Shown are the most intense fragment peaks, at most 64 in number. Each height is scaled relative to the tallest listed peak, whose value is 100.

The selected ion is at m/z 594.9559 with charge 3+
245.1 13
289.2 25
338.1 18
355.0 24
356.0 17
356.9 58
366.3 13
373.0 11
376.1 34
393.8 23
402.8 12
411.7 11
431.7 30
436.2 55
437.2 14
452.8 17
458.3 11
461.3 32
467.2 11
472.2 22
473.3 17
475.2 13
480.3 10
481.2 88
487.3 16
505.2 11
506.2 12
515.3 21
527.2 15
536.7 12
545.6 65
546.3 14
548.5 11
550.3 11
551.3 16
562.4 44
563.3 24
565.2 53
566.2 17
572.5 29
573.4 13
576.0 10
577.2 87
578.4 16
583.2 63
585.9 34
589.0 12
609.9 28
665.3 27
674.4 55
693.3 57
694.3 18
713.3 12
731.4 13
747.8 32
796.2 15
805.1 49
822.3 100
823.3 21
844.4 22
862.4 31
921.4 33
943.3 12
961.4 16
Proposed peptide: EK[TMT6plex]DEMVEQEFNR 99%
Molecular formula: C72[13C]4H120N19[15N]O27S
Theoretical neutral mass: 1781.8457 Da
Error: +0.1 ppm
Intensity explained: 56%
Backbone bonds with an ion: 9 of 11
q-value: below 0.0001
Protein's organism: Homo sapiens
Measured neutral mass: 1781.846 Da
Stretches of unproven order: E1-K2, D3-E4
Labelled peaks:
245.1 13 unassigned
289.2 25 y2
338.1 18 unassigned
355.0 24 unassigned
356.0 17 unassigned
356.9 58 unassigned
366.3 13 b4(2+)
373.0 11 unassigned
376.1 34 unassigned
393.8 23 unassigned
402.8 12 unassigned
411.7 11 y6(2+)
431.7 30 b5(2+)
436.2 55 y3
437.2 14 y3+i
452.8 17 unassigned
458.3 11 unassigned
461.3 32 y7(2+)
467.2 11 unassigned
472.2 22 b6-18(2+)
473.3 17 unassigned
475.2 13 unassigned
480.3 10 unassigned
481.2 88 b6(2+)
487.3 16 b2
505.2 11 unassigned
506.2 12 unassigned
515.3 21 unassigned
527.2 15 y8(2+)
536.7 12 unassigned
545.6 65 b7(2+)
546.3 14 unassigned
548.5 11 unassigned
550.3 11 unassigned
551.3 16 unassigned
562.4 44 unassigned
563.3 24 unassigned
565.2 53 y4
566.2 17 y4+i
572.5 29 unassigned
573.4 13 unassigned
576.0 10 unassigned
577.2 87 unassigned
578.4 16 unassigned
583.2 63 unassigned
585.9 34 unassigned
589.0 12 precursor-18(3+)
609.9 28 b8(2+)
665.3 27 b9-18(2+)
674.4 55 b9(2+)
693.3 57 y5
694.3 18 y5+i
713.3 12 unassigned
731.4 13 b4
747.8 32 b10(2+)
796.2 15 unassigned
805.1 49 b11(2+)
822.3 100 y6
823.3 21 y6+i
844.4 22 b5-18
862.4 31 b5
921.4 33 y7
943.3 12 unassigned
961.4 16 b6

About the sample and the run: The sample was taken from Homo sapiens. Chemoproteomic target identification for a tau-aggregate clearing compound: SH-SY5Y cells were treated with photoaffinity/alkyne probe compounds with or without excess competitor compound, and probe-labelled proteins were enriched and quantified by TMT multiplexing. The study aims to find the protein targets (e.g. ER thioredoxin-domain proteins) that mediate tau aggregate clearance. Conditions of this sample: strain: SH-SY5Y; material: cell lysate; extract: streptavidin enrichment of probe-labelled proteins. The proteins were cleaved with trypsin. Instrument = Orbitrap Fusion Lumos; fragmentation = CID. The fragment scans are low resolution (about ±0.5 m/z).